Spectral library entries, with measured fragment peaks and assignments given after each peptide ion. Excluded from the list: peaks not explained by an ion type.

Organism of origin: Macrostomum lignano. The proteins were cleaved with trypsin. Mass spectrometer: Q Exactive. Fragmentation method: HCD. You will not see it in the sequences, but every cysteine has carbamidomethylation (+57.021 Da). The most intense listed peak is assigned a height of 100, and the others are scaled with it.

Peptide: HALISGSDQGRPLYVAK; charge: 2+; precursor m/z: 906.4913
110.072	51 imm(H)
129.102	5 y1-H2O
130.086	2 y1-NH3
136.076	2 imm(Y)
147.113	4 y1
157.134	2 internal AL-CO
181.109	29 a2
185.128	2 internal AL
201.124	2 y2-NH3
209.104	100 b2
211.144	2 internal PL
218.150	6 y2
304.177	45 b3-H2O
317.218	3 y3
322.187	38 b3
374.208	2 internal PLY
407.276	6 a4
435.271	15 b4
480.282	2 y4
504.293	3 b5-H2O
522.304	3 b5
666.856	2 b13 2+
690.419	4 y6
748.387	4 b14 2+
748.890	4 b14 2+ isotope
781.382	3 b8
797.920	4 b15 2+
802.442	2 y15 2+
802.948	2 y15 2+ isotope
833.441	3 b16 2+
837.965	2 y16 2+
838.464	3 y16 2+ isotope
897.483	3 p-H2O 2+
1031.601	9 y9
1122.569	1 b11
1290.678	5 y12
1377.716	11 y13
1490.798	5 y14
1603.878	3 y15
1604.885	5 y15 isotope
1674.918	1 y16
Posterior probability: 0.99

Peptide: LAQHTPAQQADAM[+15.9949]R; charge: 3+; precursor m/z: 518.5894
101.072	100 imm(Q)
110.072	73 imm(H)
112.087	20 imm(R-NH3)
157.134	46 a2
158.093	17 y1-NH3
175.119	67 y1
185.129	29 b2
297.155	14 internal PAQ
322.153	13 y2
329.194	67 y3-CH4SO
345.156	15 y6-H2O 2+
360.196	14 b7 2+
393.192	51 y3
409.185	13 y7-H2O 2+
424.223	15 b8 2+
438.209	28 internal AQHT
444.220	73 y4-CH4SO
450.244	15 b4
508.220	52 y4
515.258	86 b10-NH3 2+
551.294	64 b5
579.256	65 y5
643.317	61 y6-CH4SO
707.315	41 y6
719.385	31 b7
Posterior probability: 0.99

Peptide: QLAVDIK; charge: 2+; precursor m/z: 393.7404
101.072	10 a1
129.102	93 y1-H2O
130.086	50 y1-NH3
147.113	100 y1
214.155	29 a2
224.139	29 b2-H2O
225.123	12 b2-NH3
242.187	11 y2-H2O
260.197	96 y2
286.139	35 internal AVD
295.178	18 b3-H2O
375.223	42 y3
384.735	13 p-H2O 2+
474.293	16 y4
509.272	55 b5-H2O
545.330	49 y5
Posterior probability: 0.99

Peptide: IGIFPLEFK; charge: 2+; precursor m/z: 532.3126
102.055	10 imm(E)
120.081	100 imm(F)
129.103	67 y1-H2O
130.087	13 y1-NH3
143.118	29 a2
147.113	32 y1
171.113	38 b2
183.149	32 internal PL-CO
211.145	38 internal PL
215.139	5 internal LE-CO
217.134	11 internal FP-CO
233.165	34 internal IF-CO
243.134	5 internal LE
245.129	11 internal FP
249.124	6 internal EF-CO
261.160	11 internal IF
276.171	7 y2-H2O
277.119	6 internal EF
284.197	17 b3
294.182	40 y2
317.184	15 y5 2+
318.181	10 internal GIF
340.186	53 internal PLE
358.213	9 internal IFP
405.214	27 y3-H2O
423.224	26 y3
487.256	34 internal FPLE
536.308	16 y4
615.353	5 y5-H2O
633.362	88 y5
780.430	38 y6
950.535	32 y8
Posterior probability: 0.99